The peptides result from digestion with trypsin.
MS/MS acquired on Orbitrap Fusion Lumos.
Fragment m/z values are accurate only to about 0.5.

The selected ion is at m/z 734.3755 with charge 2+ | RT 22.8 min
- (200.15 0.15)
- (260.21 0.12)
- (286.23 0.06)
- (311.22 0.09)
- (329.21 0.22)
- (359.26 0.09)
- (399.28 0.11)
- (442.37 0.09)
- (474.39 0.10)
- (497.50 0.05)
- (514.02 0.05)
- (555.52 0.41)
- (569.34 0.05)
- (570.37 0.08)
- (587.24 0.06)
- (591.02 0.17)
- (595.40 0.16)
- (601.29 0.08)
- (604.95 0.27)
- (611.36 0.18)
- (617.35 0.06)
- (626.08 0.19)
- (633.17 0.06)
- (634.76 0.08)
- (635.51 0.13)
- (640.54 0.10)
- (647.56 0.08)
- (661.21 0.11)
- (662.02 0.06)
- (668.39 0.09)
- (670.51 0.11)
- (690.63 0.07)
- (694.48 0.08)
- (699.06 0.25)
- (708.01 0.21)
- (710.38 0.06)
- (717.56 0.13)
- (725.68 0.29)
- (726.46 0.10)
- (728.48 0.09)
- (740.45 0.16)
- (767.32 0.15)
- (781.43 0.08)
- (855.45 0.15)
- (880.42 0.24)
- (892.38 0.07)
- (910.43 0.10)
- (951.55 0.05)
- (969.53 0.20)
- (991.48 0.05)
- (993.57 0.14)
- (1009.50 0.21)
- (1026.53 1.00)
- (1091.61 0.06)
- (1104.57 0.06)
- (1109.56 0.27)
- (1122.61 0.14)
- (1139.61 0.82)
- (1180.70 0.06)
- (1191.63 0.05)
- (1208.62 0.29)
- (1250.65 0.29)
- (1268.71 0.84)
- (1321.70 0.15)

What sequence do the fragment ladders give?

Neutral mass 1466.736 Da (precursor m/z 734.3755, 2+).

y ions in order from the C-terminus, measured from water plus a proton (19.018):
y2 260.21: +241.19 = a gap that may be K/Q + L/I (this step gives no order)
y3 359.26: +99.05 = V
y4 474.39: +115.13 = D
y5 611.36: +136.97 = H
y6 740.45: +129.09 = E
y7 855.45: +115.00 = D
y8 969.53: +114.08 = N
y9 1026.53: +57.00 = G
y10 1139.61: +113.08 = L/I
y11 1268.71: +129.10 = E
What remains between the final y ion and the whole peptide (MH+)? 199.03 = a gap that may be A + K/Q (this step gives no order)

Start at 1.007 (a proton) and follow the b series from the N-terminus:
b2 200.15: +199.14 = a gap that may be A + K/Q (this step gives no order)
b3 329.21: +129.06 = E
b4 442.37: +113.16 = L/I
b 728.48: +286.11 = residues left unassigned
b 1109.56: +381.08 = residues left unassigned
b 1208.62: +99.06 = V
b 1321.70: +113.08 = L/I
Step from the final b ion to the whole peptide (MH+ - H2O): 128.03 = K/Q

The steps fix [199.14]ELGNDEHDVL(K/Q), where a mass stands for residues that they leave open. Each L may be isoleucine.

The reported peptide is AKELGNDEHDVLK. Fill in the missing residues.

199.14: AK, 199.132 by calculation
Peptide mass: 1466.737 Da (calculated).

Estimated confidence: 99%
Explained peaks: 200.15 = b2 | 260.21 = y2 | 311.22 = b3-18 | 329.21 = b3 | 359.26 = y3 | 442.37 = b4 | 474.39 = y4 | 514.02 = y9^2 | 555.52 = b10^2 | 570.37 = y10^2 | 595.40 = b6-18 | 604.95 = b11^2 | 611.36 = y5 | 634.76 = y11^2 | 699.06 = y12^2 | 710.38 = b7-18 | 725.68 = p-18^2 | 728.48 = b7 | 740.45 = y6 | 855.45 = y7 | 951.55 = y8-18 | 969.53 = y8 | 1009.50 = y9-17 | 1026.53 = y9 | 1091.61 = b10-18 | 1109.56 = b10 | 1122.61 = y10-17 | 1139.61 = y10 | 1180.70 = a11 | 1191.63 = b11-17 | 1208.62 = b11 | 1250.65 = y11-18 | 1268.71 = y11 | 1321.70 = b12